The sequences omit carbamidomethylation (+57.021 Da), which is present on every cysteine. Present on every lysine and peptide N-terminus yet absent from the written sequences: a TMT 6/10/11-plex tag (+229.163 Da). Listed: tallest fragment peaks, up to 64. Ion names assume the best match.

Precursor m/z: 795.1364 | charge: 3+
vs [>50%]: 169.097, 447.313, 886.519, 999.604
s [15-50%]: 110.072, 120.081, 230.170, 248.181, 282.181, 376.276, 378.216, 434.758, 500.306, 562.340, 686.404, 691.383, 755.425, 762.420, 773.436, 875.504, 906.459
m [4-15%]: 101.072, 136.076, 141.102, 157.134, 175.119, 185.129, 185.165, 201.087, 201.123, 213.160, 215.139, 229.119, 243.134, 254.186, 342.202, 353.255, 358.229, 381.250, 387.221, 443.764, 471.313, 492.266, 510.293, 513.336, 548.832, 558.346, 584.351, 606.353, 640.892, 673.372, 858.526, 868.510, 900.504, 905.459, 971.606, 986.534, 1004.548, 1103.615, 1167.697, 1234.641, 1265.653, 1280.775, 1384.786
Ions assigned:
y1: 376.276
y2: 447.313
y3: 562.340
y4: 691.383
y5: 762.420
y6: 875.504
y7: 1004.548
y8: 1103.615
y11: 1384.786
b1: 358.229
b2: 471.313
b3: 558.346
b4: 686.404
b5: 773.436
b6: 886.519
b7: 999.604
b9: 1167.697
b10: 1280.775
y4-18: 673.372
y7-18: 986.534
b5-18: 755.425
b6-18: 868.510
a6: 858.526
a7: 971.606
internal PA-28: 141.102
internal AI-28: 157.134
internal PA: 169.097
internal AI: 185.129
internal IV-28: 185.165
internal AE: 201.087
internal LS: 201.123
internal IV: 213.160
internal EL-28: 215.139
internal VE: 229.119
internal EL: 243.134
internal LPA: 282.181
internal IVE: 342.202
internal PAIV: 381.250
internal PAIVE: 510.293
imm Q: 101.072
intact tag: 230.170
Leading candidate: QLSQSLLPAIVELAEDAK
Match confidence: very high
Order not shown by the fragments: P8-A9

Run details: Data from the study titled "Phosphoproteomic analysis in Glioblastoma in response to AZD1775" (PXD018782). The sample analysed here came from Homo sapiens. enzyme=trypsin. Fragmentation used: HCD.